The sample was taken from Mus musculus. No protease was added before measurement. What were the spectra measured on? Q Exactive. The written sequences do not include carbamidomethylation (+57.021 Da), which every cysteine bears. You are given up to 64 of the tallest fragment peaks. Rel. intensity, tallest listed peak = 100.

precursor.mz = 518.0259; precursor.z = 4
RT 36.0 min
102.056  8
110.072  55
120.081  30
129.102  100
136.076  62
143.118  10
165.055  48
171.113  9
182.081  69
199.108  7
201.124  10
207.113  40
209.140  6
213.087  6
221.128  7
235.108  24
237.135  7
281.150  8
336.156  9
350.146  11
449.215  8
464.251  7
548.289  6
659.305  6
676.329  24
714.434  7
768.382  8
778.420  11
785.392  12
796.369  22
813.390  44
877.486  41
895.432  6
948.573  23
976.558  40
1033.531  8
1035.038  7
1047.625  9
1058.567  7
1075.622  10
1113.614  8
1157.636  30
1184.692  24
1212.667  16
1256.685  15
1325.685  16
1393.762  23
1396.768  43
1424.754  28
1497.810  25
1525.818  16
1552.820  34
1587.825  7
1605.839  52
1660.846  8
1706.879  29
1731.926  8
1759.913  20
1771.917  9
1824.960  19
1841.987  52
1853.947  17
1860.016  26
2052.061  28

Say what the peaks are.
m/z 182.081: y1 +Y
m/z 281.150: y2 +V
m/z 1058.567: y9
m/z 1157.636: y10 +V
m/z 1393.762: y12 +HV
m/z 1605.839: y14 +PD
m/z 1706.879: y15 +T
m/z 1853.947: y16 +F
m/z 464.251: b4
m/z 676.329: b6 +PD
m/z 813.390: b7 +H
m/z 877.486: y8-18
m/z 1587.825: y14-18
m/z 199.108: b2-17
m/z 659.305: b6-17
m/z 796.369: b7-17
m/z 895.432: b8-17
m/z 1771.917: b16-17
m/z 785.392: a7
m/z 143.118: AV-28 internal
m/z 171.113: AV internal
m/z 207.113: SF-28 internal
m/z 209.140: HV-28 internal
m/z 213.087: PD internal
m/z 235.108: SF internal
m/z 237.135: HV internal
m/z 336.156: SFT internal
m/z 350.146: PDH internal
m/z 449.215: PDHV internal
m/z 110.072: H immonium
m/z 120.081: F immonium
m/z 136.076: Y immonium

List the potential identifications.
KSFTPDHVVYARSKTAVY
Certainty: confident, 99%

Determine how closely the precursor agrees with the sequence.
The theoretical m/z is 518.0258, which gives an error of +0.2 ppm.

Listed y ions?
y1, y2, y9, y10, y12, y14, y15 and y16.

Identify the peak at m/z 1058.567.
What appears at m/z 1058.567 is y9, namely the last 9 residues (YARSKTAVY), charge 1+.

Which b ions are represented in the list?
b4, b6 and b7.